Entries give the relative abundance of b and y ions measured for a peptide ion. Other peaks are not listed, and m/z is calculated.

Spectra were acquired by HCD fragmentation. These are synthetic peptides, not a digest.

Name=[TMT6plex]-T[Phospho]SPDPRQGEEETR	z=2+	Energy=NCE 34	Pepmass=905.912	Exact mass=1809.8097
551.268; 1000 y9^2,
1101.528; 990 y9,
710.296; 370 b4,
276.167; 220 y2,
700.824; 80 y12^2,
534.252; 70 y4,
411.184; 60 b1,
175.119; 50 y1,
405.209; 50 y3,
498.216; 30 b2,
720.316; 20 y6,
1313.608; 20 y11

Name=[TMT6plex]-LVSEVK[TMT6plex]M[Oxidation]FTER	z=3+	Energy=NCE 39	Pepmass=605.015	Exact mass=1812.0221
175.119; 1000 y1,
557.865; 714 b6^2,
343.254; 636 b1,
658.397; 390 b4,
442.323; 351 b2,
304.162; 182 y2,
631.383; 156 b7^2,
755.441; 156 b9^2,
578.323; 143 y7^2,
757.466; 130 b5,
686.361; 117 y9^2,
704.917; 117 b8^2,
529.355; 104 b3,
819.962; 104 b10^2,
552.278; 78 y4,
735.895; 78 y10^2,
405.209; 65 y3

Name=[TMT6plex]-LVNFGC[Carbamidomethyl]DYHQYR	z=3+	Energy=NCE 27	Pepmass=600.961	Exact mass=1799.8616
556.366; 1000 b3,
603.300; 650 y4,
383.685; 590 y5^2,
466.241; 530 y3,
302.154; 420 y4^2,
760.456; 310 b5,
1035.513; 270 b7,
338.182; 260 y2,
442.323; 250 b2,
881.390; 240 y6,
766.363; 220 y5,
703.434; 200 b4,
175.119; 180 y1,
549.725; 170 y8^2,
343.254; 160 b1,
521.214; 160 y7^2,
441.199; 130 y6^2,
668.321; 130 b9^2,
1041.421; 120 y7,
732.351; 110 b10^2,
623.259; 100 y9^2,
1098.442; 100 y8,
1198.576; 80 b8,
680.280; 40 y10^2,
920.486; 40 b6,
729.815; 30 y11^2,
813.882; 30 b11^2,
1245.511; 10 y9

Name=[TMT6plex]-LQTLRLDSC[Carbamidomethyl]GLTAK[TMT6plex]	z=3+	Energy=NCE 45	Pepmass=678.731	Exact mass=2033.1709
376.276; 1000 y1,
343.254; 840 b1,
572.361; 710 b3,
471.313; 690 b2,
548.361; 670 y3,
447.313; 650 y2,
535.332; 410 b7^2,
685.445; 370 b4,
718.466; 260 y5,
965.529; 220 y7,
421.276; 180 b5^2,
1069.657; 150 b7,
661.445; 130 y4,
687.374; 120 b10^2,
878.497; 110 y6,
841.546; 100 b5,
1080.556; 90 y8,
658.863; 80 b9^2,
1193.640; 80 y9,
743.916; 70 b11^2,
794.440; 60 b12^2,
578.848; 40 b8^2,
1373.741; 40 b10,
1156.689; 30 b8,
1658.910; 30 b13